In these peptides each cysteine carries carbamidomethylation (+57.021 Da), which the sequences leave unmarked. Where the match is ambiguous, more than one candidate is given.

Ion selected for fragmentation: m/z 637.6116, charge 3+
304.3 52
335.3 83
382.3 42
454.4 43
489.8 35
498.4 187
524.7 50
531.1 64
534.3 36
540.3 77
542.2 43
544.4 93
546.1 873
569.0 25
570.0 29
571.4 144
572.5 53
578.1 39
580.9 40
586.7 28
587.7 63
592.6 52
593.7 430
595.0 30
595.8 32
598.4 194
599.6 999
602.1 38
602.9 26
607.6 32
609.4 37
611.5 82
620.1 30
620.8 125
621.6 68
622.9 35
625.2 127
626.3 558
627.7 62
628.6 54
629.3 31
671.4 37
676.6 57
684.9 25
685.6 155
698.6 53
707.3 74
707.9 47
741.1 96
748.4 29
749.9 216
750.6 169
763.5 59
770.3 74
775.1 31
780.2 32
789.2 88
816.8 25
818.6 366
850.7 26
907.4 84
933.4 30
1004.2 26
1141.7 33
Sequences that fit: {"DCHEEVYAGSHQYPGR(+6.02)": "secure"}
Chemical formula: C74[13C]6H113N25O28S
Theoretical neutral mass: 1909.8109 Da
Mass error: +1.1 ppm
Explained intensity: 63%
Bonds covered: 12 of 15
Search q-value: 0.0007
From protein: Golgi resident protein GCP60 (Acbd3, Q8BMP6)
Observed mass: 1909.813 Da
Annotated peaks:
- 599.6: y15(3+)
- 546.1: y14(3+)
- 626.3: y5
- 818.6: y14(2+)
- 749.9: y13(2+)
- 498.4: y4
- 685.6: y12(2+)
- 571.4: y10(2+)
- 620.8: y11(2+)
- 741.1: y13-18(2+)
- 789.2: b13(2+)
- 907.4: y8
- 335.3: y3
- 770.3: b6
- 707.3: b12(2+)
- 763.5: y6
- 454.4: y8(2+)
- 542.2: b4
- 671.4: b5
- 489.8: y9(2+)
- 1141.7: y10
- 933.4: b7

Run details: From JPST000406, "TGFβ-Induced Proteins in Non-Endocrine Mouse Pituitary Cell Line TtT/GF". The sample was obtained from Mus musculus. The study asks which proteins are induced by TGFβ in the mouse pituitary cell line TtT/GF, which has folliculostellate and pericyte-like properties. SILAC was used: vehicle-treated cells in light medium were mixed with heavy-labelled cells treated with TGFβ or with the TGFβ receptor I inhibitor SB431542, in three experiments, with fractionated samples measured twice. Experimental condition: strain: TtT/GF; material: cultured cells; silac mix: vehicle (light) and TGFβ (heavy); fraction: fraction 8. Proteolysis was carried out with trypsin. The measurements were made on LTQ Orbitrap. MS2 resolution: low (0.5 m/z tolerance).